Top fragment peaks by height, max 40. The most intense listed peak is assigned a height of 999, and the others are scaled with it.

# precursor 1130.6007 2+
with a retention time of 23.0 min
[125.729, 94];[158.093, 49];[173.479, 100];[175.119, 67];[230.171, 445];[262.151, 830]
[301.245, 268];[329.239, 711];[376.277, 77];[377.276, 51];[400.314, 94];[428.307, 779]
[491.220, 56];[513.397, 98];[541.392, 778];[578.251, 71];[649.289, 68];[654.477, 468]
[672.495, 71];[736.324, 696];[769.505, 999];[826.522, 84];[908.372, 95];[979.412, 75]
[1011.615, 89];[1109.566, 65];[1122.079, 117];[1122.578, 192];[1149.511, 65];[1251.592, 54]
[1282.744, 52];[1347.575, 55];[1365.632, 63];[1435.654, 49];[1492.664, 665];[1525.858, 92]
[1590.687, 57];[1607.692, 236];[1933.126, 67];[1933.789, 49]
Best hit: (+229.16)-VVILNGANTGLAGDSASGGDSR [fairly confident]
Mass error: +9.3 ppm
Cleavages seen: 15 of 21
From protein: Galactose oxidase-like Early set domain-containing protein (CHLRE_17g732350v5, A0A2K3CR29)
Residues: 872-893
Species: Chlamydomonas reinhardtii
Measured neutral mass: 2259.187 Da
Residues whose order the peaks leave open: A7-T9, G10-L11, G13-D14, G18-D20
Labelled peaks:
[125.729, 94] = ?;[158.093, 49] = y1-NH3;[173.479, 100] = ?;[175.119, 67] = y1;[230.171, 445] = whole tag;[262.151, 830] = y2
[301.245, 268] = a1;[329.239, 711] = b1;[376.277, 77] = ?;[377.276, 51] = ?;[400.314, 94] = a2;[428.307, 779] = b2
[491.220, 56] = y5;[513.397, 98] = a3;[541.392, 778] = b3;[578.251, 71] = y6;[649.289, 68] = y7;[654.477, 468] = b4
[672.495, 71] = ?;[736.324, 696] = y8;[769.505, 999] = ?;[826.522, 84] = ?;[908.372, 95] = y10;[979.412, 75] = y11
[1011.615, 89] = ?;[1109.566, 65] = ?;[1122.079, 117] = prec-NH3++;[1122.578, 192] = prec-NH3++ isotope;[1149.511, 65] = y13;[1251.592, 54] = ?
[1282.744, 52] = ?;[1347.575, 55] = y15-NH3;[1365.632, 63] = ?;[1435.654, 49] = y16;[1492.664, 665] = y17;[1525.858, 92] = ?
[1590.687, 57] = ?;[1607.692, 236] = ?;[1933.126, 67] = ?;[1933.789, 49] = ?

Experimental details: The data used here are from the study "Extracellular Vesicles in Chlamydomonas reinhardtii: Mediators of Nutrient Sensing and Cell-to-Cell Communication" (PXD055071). The sample was prepared from Chlamydomonas reinhardtii. Sample details: material: extracellular vesicles from culture medium. Proteins were digested with trypsin. MS instrument: Orbitrap Fusion | fragmentation: HCD.